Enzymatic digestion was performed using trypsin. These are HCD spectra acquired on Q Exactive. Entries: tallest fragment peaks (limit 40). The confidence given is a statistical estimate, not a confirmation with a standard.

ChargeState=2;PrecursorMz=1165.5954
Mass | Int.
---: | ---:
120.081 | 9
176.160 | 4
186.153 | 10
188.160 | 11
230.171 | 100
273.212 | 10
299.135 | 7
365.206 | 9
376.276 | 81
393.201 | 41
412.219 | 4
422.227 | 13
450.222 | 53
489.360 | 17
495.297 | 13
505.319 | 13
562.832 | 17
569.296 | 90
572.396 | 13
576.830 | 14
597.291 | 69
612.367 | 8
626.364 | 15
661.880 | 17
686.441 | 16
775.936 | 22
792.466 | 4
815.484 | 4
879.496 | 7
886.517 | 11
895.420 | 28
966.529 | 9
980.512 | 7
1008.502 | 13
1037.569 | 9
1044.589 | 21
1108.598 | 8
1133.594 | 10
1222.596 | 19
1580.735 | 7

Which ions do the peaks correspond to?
{"y1": 376.276, "y2": 489.360, "y8": 1108.598, "b1": 393.201, "b2": 450.222, "b3": 597.291, "b6": 895.420, "b7": 1008.502, "b9": 1222.596, "b13": 1580.735, "y3-CH4SO": 572.396, "y4-CH4SO": 686.441, "y5-CH4SO": 815.484, "y6-CH4SO": 886.517, "y8-CH4SO": 1044.589, "a1": 365.206, "a2": 422.227, "a3": 569.296, "a7": 980.512, "precursor-CH4SO²⁺": 1133.594, "int. PSN": 299.135, "int. PSNI": 412.219, "Imm-F": 120.081, "whole tag": 230.171}

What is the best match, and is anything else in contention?
(tmt)-M(diox)GFPSNIVDSAAENM(ox)IK(tmt) [high]

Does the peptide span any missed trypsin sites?
Missed sites: 0.